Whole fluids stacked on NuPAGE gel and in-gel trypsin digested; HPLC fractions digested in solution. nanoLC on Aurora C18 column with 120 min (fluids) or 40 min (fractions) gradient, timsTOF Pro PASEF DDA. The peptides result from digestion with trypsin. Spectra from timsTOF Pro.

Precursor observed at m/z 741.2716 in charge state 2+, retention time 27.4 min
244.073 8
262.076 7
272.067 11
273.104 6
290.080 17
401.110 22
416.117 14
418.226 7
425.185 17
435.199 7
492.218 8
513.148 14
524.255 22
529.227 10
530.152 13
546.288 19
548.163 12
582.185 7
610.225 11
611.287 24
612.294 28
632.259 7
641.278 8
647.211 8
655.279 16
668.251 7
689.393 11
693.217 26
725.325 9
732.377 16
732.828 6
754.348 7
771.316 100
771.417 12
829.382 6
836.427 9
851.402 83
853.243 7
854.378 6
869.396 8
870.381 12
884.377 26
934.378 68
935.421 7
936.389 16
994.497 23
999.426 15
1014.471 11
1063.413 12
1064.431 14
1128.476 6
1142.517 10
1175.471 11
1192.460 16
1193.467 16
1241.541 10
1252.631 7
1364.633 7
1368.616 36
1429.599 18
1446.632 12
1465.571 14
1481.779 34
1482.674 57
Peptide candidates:
  EC(+57.02)EEYC(+57.02)SVMM(+15.99)K (about even)
  EC(+57.02)EEYC(+57.02)SVM(+15.99)MK (about even)
Same sequence; the site is what is uncertain.
Peaks accounted for (best match): y3 = 425.185, y4 = 524.255, y5 = 611.287, y6 = 771.316, y7 = 934.378, y8 = 1063.413, y9 = 1192.460, b2 = 290.080, b4 = 548.163, y7-CH4SO = 870.381, y8-CH4SO = 999.426, b2-H2O = 272.067, b3-H2O = 401.110, b4-H2O = 530.152, b5-H2O = 693.217, b6-H2O = 853.243, int C(+57.02)EEY = 582.185, y9 M+1 = 1193.467
Probably co-isolated: NPEQYPVYGQC(+57.02)K/2 at m/z 741.84, with y3 = 435.199, y4 = 492.218, y5 = 655.279, y6 = 754.348, y7 = 851.402, y8 = 1014.471, y11 = 1368.616